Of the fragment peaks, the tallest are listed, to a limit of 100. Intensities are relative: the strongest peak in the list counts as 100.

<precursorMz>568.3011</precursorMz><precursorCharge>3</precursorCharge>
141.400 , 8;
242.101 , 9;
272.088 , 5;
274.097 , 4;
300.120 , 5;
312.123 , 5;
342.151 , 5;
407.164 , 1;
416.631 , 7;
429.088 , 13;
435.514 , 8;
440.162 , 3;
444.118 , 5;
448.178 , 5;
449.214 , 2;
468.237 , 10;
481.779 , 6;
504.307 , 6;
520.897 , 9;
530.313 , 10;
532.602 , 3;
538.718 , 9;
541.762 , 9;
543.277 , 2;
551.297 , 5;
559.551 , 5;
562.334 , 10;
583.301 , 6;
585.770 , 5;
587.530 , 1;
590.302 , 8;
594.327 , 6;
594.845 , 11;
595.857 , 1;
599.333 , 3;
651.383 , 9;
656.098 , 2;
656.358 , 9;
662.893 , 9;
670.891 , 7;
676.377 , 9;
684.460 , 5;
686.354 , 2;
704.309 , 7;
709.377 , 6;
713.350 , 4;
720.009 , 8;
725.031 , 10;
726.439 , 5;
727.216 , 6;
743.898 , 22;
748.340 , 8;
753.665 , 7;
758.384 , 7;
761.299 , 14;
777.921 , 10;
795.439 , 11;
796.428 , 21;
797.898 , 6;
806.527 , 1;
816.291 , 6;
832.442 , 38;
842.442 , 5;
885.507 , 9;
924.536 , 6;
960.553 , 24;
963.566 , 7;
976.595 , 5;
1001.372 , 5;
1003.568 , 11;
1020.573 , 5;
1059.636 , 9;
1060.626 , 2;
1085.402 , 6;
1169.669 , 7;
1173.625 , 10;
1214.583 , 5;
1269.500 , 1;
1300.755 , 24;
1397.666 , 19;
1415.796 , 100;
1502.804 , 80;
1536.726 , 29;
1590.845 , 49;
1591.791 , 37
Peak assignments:
1415.796	y12+
1502.804	y13+
832.442	y7+
1300.755	y11+
960.553	y8+
795.439	y14++
530.313	y9++
1059.636	y9+
1169.669	y10-H2O+
Best candidate: [+42.0106]-ASSDIQVKELEKRAS
Confidence in the match: 0.95
Calculated monoisotopic mass: 1701.8897 Da | Intensity explained: 33% | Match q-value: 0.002 | Organism: Mus musculus | Neutral mass: 1701.881 Da | Order taken from the database: I5-Q6, E9-S15

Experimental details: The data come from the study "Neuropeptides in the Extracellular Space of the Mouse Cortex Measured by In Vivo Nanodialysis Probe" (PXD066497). Sample organism: Mus musculus. The peptides were not produced by a protease digestion step. The instrument in this experiment was timsTOF Pro.